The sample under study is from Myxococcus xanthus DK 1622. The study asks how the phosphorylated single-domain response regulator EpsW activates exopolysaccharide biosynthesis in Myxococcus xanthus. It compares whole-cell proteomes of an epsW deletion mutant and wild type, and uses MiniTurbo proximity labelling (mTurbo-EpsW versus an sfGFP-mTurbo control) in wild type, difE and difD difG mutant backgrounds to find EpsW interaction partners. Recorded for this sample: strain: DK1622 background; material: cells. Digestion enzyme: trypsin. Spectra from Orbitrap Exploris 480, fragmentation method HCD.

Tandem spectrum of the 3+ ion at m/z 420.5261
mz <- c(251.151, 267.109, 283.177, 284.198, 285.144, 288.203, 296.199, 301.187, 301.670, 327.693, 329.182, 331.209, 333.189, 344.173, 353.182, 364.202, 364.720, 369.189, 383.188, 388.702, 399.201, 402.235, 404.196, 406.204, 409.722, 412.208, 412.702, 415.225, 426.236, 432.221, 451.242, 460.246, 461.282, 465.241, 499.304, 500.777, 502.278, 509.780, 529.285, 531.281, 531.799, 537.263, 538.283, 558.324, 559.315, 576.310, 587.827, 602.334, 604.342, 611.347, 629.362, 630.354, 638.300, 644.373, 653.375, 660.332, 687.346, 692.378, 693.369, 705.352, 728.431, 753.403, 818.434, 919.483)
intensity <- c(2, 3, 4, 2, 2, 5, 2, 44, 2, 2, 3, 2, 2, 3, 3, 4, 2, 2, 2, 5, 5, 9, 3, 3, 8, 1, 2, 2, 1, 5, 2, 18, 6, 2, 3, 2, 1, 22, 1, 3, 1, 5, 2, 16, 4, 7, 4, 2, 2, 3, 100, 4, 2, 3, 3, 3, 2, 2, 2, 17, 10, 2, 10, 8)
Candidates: {"DAFEHEVAEGR": 0.90}
Modifications: none
Molecular formula: C53H78N16O20
Mass error: -1.1 ppm
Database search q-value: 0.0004
Source protein: PLD phosphodiesterase domain-containing protein (MXAN_4280, Q1D4G8)
Position in protein: 332-342
Protein's organism: Myxococcus xanthus
Observed mass: 1258.556 Da
Order taken from the database: D1-A2, F3-E4, E6-V7, A8-R11
Peak labels: [(399.201, "y7^2"), (432.221, "y4"), (537.263, "y9^2"), (660.332, "y6")]
Another precursor seems to contribute: LVAGVTPGK (2+, m/z 421.26): b3 284.198, y3 301.187, y4 402.235, y6 558.324, y7 629.362, y8 728.431